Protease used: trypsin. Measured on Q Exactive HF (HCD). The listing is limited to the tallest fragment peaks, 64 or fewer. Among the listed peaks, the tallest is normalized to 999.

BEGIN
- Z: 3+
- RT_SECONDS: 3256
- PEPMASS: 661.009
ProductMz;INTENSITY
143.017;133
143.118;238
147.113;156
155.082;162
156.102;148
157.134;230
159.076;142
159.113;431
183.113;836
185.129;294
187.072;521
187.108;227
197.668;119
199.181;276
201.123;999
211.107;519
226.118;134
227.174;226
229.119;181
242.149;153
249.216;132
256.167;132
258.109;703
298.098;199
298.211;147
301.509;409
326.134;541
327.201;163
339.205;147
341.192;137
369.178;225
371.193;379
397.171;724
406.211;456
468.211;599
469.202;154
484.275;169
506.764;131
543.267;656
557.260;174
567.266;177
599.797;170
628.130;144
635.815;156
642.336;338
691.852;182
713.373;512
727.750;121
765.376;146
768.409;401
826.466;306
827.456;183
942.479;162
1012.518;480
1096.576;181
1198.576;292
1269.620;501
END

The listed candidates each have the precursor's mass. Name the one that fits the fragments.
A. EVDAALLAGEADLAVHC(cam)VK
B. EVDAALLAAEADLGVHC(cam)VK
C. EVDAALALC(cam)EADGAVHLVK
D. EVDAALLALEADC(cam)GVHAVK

Final answer: A, EVDAALLAGEADLAVHC(cam)VK. Compare the matched b and y ions: 13 for A, 9 for B, 5 for C and 8 for D.

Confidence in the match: secure, 99%
Assigned peaks:
- 147.11: y1 +K
- 406.21: y3 +C(cam)V
- 543.27: y4 +H
- 642.34: y5 +V
- 713.37: y6 +A
- 826.47: y7 +L
- 1012.52: y9 +AD
- 506.76: y9^2
- 1198.58: y11 +GE
- 599.80: y11^2
- 1269.62: y12 +A
- 691.85: y13^2 +L
- 229.12: b2 +EV
- 211.11: b2-H2O
- 326.13: b3-H2O
- 397.17: b4-H2O
- 468.21: b5-H2O
- 201.12: a2
- 157.13: int AL-CO
- 159.08: int DA-CO
- 185.13: int AL
- 187.07: int DA
- 199.18: int LL-CO
- 227.17: int LL
- 242.15: int LAG
- 256.17: int AAL
- 258.11: int DAA
- 298.10: int HC(cam)
- 298.21: int ALL
- 371.19: int DAAL